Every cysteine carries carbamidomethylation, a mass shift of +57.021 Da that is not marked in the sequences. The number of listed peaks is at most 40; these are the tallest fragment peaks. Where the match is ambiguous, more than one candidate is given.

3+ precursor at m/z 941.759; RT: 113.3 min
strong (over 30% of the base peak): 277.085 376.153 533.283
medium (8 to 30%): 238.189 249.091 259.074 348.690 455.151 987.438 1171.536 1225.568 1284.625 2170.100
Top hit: M[+15.9949]EVSGQSDEHLYFLLAHDSDPFNR
Assignment confidence: 90%
Runners-up: n/a
Formula: C123H179N33O42S | Explained intensity: 85% | Backbone bonds with an ion: 6 of 23 | From protein: Uncharacterized protein (CHLRE_04g213250v5, A0A2K3DTW7) | Position in protein: 53-76 | Observed mass: 2822.255 Da | Order not shown by the fragments: M1-E2, S4-F13, L15-A16, H17-D20, P21-R24
Peak labels: 533.283 (y4); 376.153 (b3); 277.085 (b2); 1284.625 (y11); 987.438 (y8); 1171.536 (y10); 455.151 (internal HDSD); 259.074 (b2-H2O); 249.091 (a2)

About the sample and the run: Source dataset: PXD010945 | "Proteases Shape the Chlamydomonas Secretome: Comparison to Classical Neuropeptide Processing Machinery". The sample material stems from Chlamydomonas reinhardtii. Conditions of this sample: material: soluble secretome of mating gametes; extract: SDS-PAGE gel slice, tryptic digest. Proteins were digested with trypsin. For these measurements the instrument was Orbitrap Fusion.